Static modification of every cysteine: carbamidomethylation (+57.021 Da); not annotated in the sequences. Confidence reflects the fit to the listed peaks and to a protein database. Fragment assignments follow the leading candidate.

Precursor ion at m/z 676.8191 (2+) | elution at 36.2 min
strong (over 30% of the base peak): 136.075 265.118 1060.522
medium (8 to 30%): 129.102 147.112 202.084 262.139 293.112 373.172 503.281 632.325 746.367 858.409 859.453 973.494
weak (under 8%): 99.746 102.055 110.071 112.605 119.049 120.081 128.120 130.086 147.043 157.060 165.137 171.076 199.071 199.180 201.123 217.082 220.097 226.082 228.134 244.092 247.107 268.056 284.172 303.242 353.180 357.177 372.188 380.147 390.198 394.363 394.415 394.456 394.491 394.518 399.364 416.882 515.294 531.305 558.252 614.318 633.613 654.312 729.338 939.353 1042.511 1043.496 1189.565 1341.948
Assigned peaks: y1 +K at 147.112, y2 +D at 262.139, y3 +Q at 390.198, y4 +L at 503.281, y5 +E at 632.325, y6 +N at 746.367, y7 +L at 859.453, y8 +N at 973.494, y9 +S at 1060.522, y10 +E at 1189.565, b2 +YE at 293.112, b3 +S at 380.147, y1-H2O at 129.102, y1-NH3 at 130.086, y3-H2O at 372.188, y3-NH3 at 373.172, y5-H2O at 614.318, y6-NH3 at 729.338, y9-H2O at 1042.511, y9-NH3 at 1043.496, a2 at 265.118, internal ES-H2O at 199.071, internal ES at 217.082, internal NE-H2O at 226.082, internal NL at 228.134, internal NE at 244.092, internal LNE at 357.177, imm. E at 102.055, imm. Y at 136.075
Plausible peptides:
  YESNLNELQDK (firm, 99%)
Error: -1.4 ppm | Intensity explained: 79% | Cleavages seen: 10 of 10 | Observed mass: 1351.624 Da

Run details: The material is from Schistosoma mansoni. Cleaved with trypsin. Instrument used: Q Exactive HF.